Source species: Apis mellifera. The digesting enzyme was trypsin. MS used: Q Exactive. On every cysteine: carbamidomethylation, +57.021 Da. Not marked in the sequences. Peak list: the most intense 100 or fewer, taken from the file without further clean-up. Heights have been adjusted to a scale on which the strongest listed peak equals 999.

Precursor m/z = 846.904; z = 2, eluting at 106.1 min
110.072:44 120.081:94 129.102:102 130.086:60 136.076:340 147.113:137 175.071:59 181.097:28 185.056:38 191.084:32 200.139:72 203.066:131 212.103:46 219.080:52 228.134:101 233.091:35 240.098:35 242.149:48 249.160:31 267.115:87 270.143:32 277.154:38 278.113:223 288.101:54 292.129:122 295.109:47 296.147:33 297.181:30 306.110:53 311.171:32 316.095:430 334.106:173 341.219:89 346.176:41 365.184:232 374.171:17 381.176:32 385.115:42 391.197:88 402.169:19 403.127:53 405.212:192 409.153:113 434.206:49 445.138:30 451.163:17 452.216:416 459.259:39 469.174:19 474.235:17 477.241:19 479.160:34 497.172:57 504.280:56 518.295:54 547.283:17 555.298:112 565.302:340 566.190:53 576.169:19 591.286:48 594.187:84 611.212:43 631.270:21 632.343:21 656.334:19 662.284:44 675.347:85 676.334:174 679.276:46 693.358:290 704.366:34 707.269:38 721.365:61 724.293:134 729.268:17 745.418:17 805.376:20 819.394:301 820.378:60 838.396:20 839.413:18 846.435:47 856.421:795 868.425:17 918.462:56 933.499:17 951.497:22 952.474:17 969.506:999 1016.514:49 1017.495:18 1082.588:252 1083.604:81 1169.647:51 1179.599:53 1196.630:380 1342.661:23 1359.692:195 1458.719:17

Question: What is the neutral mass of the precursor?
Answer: 1691.793 Da, from (m/z − 1.00728) × 2.

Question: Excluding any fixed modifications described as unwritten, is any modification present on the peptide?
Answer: No modification to report.

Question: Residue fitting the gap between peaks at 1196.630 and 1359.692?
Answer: The distance between the peaks is 163.062, which fits the residue mass of tyrosine (Y), 163.063.

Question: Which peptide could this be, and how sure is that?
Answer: DSMYNILYQLSSMK [confident]

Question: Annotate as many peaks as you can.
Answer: {"129.10": "y1-H2O", "130.09": "y1-NH3", "136.08": "imm(Y)", "147.11": "y1", "175.07": "a2", "185.06": "b2-H2O", "191.08": "internal SM-CO", "200.14": "internal NI-CO", "203.07": "b2", "219.08": "internal SM", "228.13": "internal NI", "242.15": "internal QL", "249.16": "internal LY-CO", "267.12": "internal MY-CO", "277.15": "internal LY", "278.11": "internal YN", "292.13": "internal YQ", "295.11": "internal MY", "306.11": "a3", "316.10": "b3-H2O", "334.11": "b3", "341.22": "internal NIL", "365.18": "y3", "391.20": "internal YNI", "405.21": "internal LYQ", "409.15": "internal MYN", "434.21": "y4-H2O", "452.22": "y4", "469.17": "a4", "479.16": "b4-H2O", "497.17": "b4", "504.28": "internal YNIL", "518.30": "internal ILYQ", "565.30": "y5", "594.19": "b5-NH3", "611.21": "b5", "675.35": "y6-H2O", "676.33": "y6-NH3", "693.36": "y6", "707.27": "b6-NH3", "724.29": "b6", "856.42": "y7", "951.50": "y8-H2O", "952.47": "y8-NH3", "969.51": "y8", "1082.59": "y9", "1179.60": "y10-NH3", "1196.63": "y10", "1342.66": "y11-NH3", "1359.69": "y11"}

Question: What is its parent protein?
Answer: H(+)-transporting two-sector ATPase (551093, A0A7M7II03), residues 571 to 584.

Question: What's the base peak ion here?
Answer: Ion: y8. m/z: 969.506. Corresponds to the last 8 residues (LYQLSSMK), charge 1+.

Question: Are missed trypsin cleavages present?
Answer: No missed sites.

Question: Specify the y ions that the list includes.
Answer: y1, y3, y4, y5, y6, y7, y8, y9, y10 and y11.